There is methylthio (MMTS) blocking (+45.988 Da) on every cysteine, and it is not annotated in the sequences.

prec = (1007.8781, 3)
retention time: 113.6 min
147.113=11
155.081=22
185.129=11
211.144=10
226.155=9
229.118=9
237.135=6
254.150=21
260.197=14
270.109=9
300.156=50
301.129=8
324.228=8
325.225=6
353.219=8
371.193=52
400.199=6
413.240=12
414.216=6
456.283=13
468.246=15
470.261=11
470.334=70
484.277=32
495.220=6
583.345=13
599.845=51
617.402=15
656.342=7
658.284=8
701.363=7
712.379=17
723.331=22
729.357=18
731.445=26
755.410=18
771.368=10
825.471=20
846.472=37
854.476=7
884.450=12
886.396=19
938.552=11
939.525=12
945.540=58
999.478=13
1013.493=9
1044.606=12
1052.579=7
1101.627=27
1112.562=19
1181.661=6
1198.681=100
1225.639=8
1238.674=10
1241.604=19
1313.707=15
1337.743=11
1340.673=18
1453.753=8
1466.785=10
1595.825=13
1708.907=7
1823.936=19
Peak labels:
147.113: y1 +K
260.197: y2 +L
470.334: y4 +PL
617.402: y5 +F
731.445: y6 +N
846.472: y7 +D
945.540: y8 +V
1044.606: y9 +V
1198.681: y11 +PG
599.845: y11^2+
1313.707: y12 +D
300.156: b3 +ADI
371.193: b4 +A
484.277: b5 +L
583.345: b6 +V
825.471: b8 +EL
938.552: b9 +L
1101.627: b10 +Y
1238.674: b11 +H
1337.743: b12 +V
1466.785: b13 +E
1595.825: b14 +E
1708.907: b15 +L
1823.936: b16 +D
1181.661: y11-NH3
456.283: a5
155.081: internal PG
185.129: internal IA
211.144: internal PL
229.118: internal DI
237.135: internal HV
254.150: internal PGV
270.109: internal DPG
301.129: internal YH
324.228: internal PLL
353.219: internal PGVV
400.199: internal YHV
413.240: internal DIAL
414.216: internal LYH
468.246: internal PGVVD
495.220: internal HVEE
What it could be:
1. ADIALVELLYHVEELDPGVVDNFPLLK: 0.99
Formula: C141H221N31O42
Monoisotopic mass: 3020.6110 Da
Intensity explained: 75%
Source protein: Glutathione S-transferase A3 (Gsta3, P30115)
Species: Mus musculus
Observed mass: 3020.612 Da

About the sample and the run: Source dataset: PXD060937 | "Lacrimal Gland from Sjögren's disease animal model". Sample: Mus musculus. Experimental condition: material: lacrimal gland; strain: NOR/LtJ (NOD-derived); health: Sjögren's disease model (dry eye); time: 38 weeks of age; extract: urea lysate, S-Trap tryptic digest. Protease for the digest: trypsin. The measurements used Orbitrap Fusion ETD as the mass spectrometer and HCD for fragmentation.